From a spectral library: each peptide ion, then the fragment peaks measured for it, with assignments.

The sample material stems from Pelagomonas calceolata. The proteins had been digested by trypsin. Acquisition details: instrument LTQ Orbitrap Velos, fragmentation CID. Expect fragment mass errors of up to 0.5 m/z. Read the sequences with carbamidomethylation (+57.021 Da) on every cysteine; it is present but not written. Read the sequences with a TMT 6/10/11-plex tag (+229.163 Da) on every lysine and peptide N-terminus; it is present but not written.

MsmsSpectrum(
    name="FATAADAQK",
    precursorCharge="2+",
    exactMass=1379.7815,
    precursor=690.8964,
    peaks=[(230.09,31),(349.22,11,"a1"),(376.23,28,"y1"),(377.21,25,"b1"),(378.39,4,"b1 iso1"),(447.30,4),(448.27,22,"b2"),(449.21,5,"b2 iso1"),(487.38,4,"y2-NH3"),(504.36,10,"y2"),(505.25,7),(521.26,4,"a3"),(544.20,7),(549.32,21,"b3"),(550.45,6,"b3 iso1"),(574.31,8),(575.36,100,"y3"),(576.36,28,"y3 iso1"),(592.44,7,"a4"),(602.37,13,"b4-H2O"),(603.38,4,"b4-H2O iso1"),(612.30,7),(613.38,4),(617.53,4),(618.40,5),(620.40,17,"b4"),(621.45,5,"b4 iso1"),(640.67,5),(644.67,4),(646.63,8),(649.34,5),(651.41,7),(652.51,4),(654.74,9),(655.71,10),(658.22,5),(659.87,7),(660.98,4),(663.57,6),(761.50,17,"y5"),(762.46,7,"y5 iso1"),(805.42,5),(806.41,71,"b6"),(807.40,27,"b6 iso1"),(832.48,22,"y6"),(833.44,5,"y6 iso1"),(877.42,7,"b7"),(904.63,4),(933.53,20,"y7"),(934.59,10,"y7 iso1"),(958.49,4),(1004.56,21,"y8"),(1005.60,20),(1006.86,4),(1023.49,6),(1151.67,7),(1152.81,4),(1206.68,6),(1222.72,20),(1223.71,31),(1224.65,18),(1225.67,15),(1226.66,10),(1227.62,6)]
)
Chance of being right: 0.99